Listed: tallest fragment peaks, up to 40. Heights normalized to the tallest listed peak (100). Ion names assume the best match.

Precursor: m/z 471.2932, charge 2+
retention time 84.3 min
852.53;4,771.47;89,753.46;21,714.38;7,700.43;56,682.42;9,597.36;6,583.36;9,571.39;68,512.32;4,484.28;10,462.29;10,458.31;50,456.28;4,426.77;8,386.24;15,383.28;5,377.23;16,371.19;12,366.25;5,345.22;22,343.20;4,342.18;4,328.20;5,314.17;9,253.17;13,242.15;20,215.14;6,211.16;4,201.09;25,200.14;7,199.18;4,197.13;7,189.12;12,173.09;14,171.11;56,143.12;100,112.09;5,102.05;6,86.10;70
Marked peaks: 189.12 (y2 +VA), 345.22 (y3 +R), 458.31 (y4 +L), 571.39 (y5 +L), 700.43 (y6 +E), 771.47 (y7 +A), 386.24 (y7^2), 171.11 (b2 +GL), 242.15 (b3 +A), 371.19 (b4 +E), 484.28 (b5 +L), 597.36 (b6 +L), 753.46 (b7 +R), 377.23 (b7^2), 852.53 (b8 +V), 426.77 (b8^2), 328.20 (y3-NH3), 682.42 (y6-H2O), 143.12 (a2), 343.20 (a4), 456.28 (a5), 462.29 (prec-H2O^2), 173.09 (int. AE-CO), 201.09 (int. AE), 314.17 (int. LAE), 383.28 (int. LLR), 512.32 (int. ELLR), 86.10 (immonium L/I), 102.05 (immonium E), 112.09 (immonium R-NH3)
What it could be:
- GLAELLRVA: 99%
PTMs: none
Precursor error: +1.4 ppm
Explained intensity: 92%
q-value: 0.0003
Protein match: NBAS subunit of NRZ tethering complex (NBAS, A2RRP1)
Protein positions: 1264-1272
Organism: Homo sapiens

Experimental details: Sampled organism(s): Homo sapiens. The sample: run type: fraction series; strain: SK-N-MC expressing HLA-A*02:01; material: cells; health: Ewing sarcoma; treatment: interferon gamma; dose: 100 IU/mL; time: 24 h; extract: HLA class I peptides (bb7.2 immunoprecipitation); fraction: 2. No protease digestion was performed before the peptides were measured. Acquisition details: instrument Orbitrap Fusion, fragmentation HCD.